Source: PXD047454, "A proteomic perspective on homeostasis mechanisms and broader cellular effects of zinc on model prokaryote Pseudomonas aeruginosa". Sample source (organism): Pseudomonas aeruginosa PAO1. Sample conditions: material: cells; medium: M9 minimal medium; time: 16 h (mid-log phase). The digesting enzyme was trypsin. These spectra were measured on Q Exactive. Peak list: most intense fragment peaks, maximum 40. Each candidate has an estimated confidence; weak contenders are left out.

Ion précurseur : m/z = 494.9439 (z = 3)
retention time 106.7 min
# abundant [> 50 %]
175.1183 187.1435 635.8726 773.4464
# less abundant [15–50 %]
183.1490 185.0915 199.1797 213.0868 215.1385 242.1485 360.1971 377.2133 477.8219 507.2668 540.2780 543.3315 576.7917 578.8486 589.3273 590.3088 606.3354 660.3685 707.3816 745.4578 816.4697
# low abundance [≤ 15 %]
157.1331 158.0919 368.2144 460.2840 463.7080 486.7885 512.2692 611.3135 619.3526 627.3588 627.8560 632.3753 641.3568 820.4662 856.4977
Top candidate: DPNAIRPIVFGQR
Estimated confidence: 99%
Mods: none; Calculated monoisotopic mass: 1481.8103 Da; Bond coverage: 9 of 12; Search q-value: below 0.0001
Peak labels:
mz,ion
175.1183,y1+
360.1971,y3+
507.2668,y4+
606.3354,y5+
816.4697,y7+
486.7885,y8++
543.3315,y9++
578.8486,y10++
635.8726,y11++
213.0868,b2+
158.0919,y1-NH3+
627.3588,y11-NH3++
185.0915,a2+
627.8560,y11-NH3++ M+1